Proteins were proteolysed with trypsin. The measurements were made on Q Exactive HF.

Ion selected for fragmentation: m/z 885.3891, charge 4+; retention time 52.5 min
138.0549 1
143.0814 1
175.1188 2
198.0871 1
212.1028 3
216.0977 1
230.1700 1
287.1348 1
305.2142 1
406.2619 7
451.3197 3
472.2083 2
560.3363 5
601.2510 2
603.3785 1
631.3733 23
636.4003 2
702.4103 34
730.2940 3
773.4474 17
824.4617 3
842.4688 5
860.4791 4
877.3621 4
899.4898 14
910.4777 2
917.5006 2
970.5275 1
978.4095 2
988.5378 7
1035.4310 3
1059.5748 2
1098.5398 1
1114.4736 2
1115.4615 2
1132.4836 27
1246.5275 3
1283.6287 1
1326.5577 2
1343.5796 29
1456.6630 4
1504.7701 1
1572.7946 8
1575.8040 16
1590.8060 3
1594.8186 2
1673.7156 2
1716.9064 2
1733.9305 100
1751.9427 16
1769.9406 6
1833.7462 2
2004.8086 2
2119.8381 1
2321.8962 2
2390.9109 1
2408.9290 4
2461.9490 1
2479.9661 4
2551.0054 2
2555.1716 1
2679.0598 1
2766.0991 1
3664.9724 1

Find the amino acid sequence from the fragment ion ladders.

Precursor neutral mass is 3537.527 Da (m/z 885.3891, charge state 4+).

y series read C-terminus first; origin at water plus a proton (19.018):
y1 175.1188: +156.1010 = R
y3 472.2083: +297.0895 = a gap consistent with C(+57.02) + H
y4 601.2510: +129.0427 = E
y5 730.2940: +129.0430 = E
y6 877.3621: +147.0681 = F
y7 978.4095: +101.0474 = T
y8 1035.4310: +57.0215 = G
y9 1132.4836: +97.0526 = P
y10 1246.5275: +114.0439 = N
y11 1343.5796: +97.0521 = P
y12 1456.6630: +113.0834 = L/I
y14 1673.7156: +217.0526 = a gap consistent with C(+57.02) + G
y15 1833.7462: +160.0306 = C(+57.02)
y17 2004.8086: +171.0624 = a gap consistent with G + N
y18 2119.8381: +115.0295 = D
y20 2321.8962: +202.0581 = a gap consistent with A + M, or D + S
y21 2408.9290: +87.0328 = S
y22 2479.9661: +71.0371 = A
y23 2551.0054: +71.0393 = A
y(n) 2679.0598: +128.0544 = a gap consistent with Q, or A + G
y(n) 2766.0991: +87.0393 = S
Difference between MH+ and the last y ion: 772.44 = an unassigned stretch

b ladder, starting at 1.007 for a proton, read from the N-terminus:
b1 406.2619: +405.2546 = T with the terminal +304.21
b3 560.3363: +154.0744 = a gap consistent with G + P
b4 631.3733: +71.0370 = A
b5 702.4103: +71.0370 = A
b6 773.4474: +71.0371 = A
b7 860.4791: +87.0317 = S
b8 917.5006: +57.0215 = G
b9 988.5378: +71.0372 = A
b10 1059.5748: +71.0370 = A

These steps get as far as [TMTpro]-T<154.0744>AAASGAAAS<202.0581>D<171.0624>C[Carbamidomethyl]<217.0526>LPNPGTFEE<297.0895>R, leaving the gaps open. L stands for leucine or isoleucine, which have the same mass.

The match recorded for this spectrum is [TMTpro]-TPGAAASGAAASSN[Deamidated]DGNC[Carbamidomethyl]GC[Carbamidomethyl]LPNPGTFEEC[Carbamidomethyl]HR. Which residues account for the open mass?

- PG: calculated 154.074, observed 154.0744
- SN[Deamidated]: calculated 202.059, observed 202.0581
- GN: calculated 171.064, observed 171.0624
- GC[Carbamidomethyl]: calculated 217.052, observed 217.0526
- C[Carbamidomethyl]H: calculated 297.090, observed 297.0895
The peptide's calculated mass is 3537.527 Da.

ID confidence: good
Annotated peaks:
175.1188	y1
472.2083	y3
601.2510	y4
730.2940	y5
877.3621	y6
978.4095	y7
1035.4310	y8
1132.4836	y9
1246.5275	y10
1343.5796	y11
1456.6630	y12
1673.7156	y14
1833.7462	y15
2004.8086	y17
2119.8381	y18
2321.8962	y20
2408.9290	y21
2479.9661	y22
2551.0054	y23
2679.0598	y25
2766.0991	y26
406.2619	b1
560.3363	b3
631.3733	b4
702.4103	b5
773.4474	b6
860.4791	b7
917.5006	b8
988.5378	b9
1059.5748	b10
1114.4736	y9-H2O
1115.4615	y9-NH3
1326.5577	y11-NH3
2390.9109	y21-H2O
2461.9490	y22-H2O
842.4688	b7-H2O
899.4898	b8-H2O
970.5275	b9-H2O
603.3785	a4
143.0814	internal AA
198.0871	internal ASG-H2O
212.1028	internal PN
216.0977	internal ASG
287.1348	internal AASG
305.2142	intact tag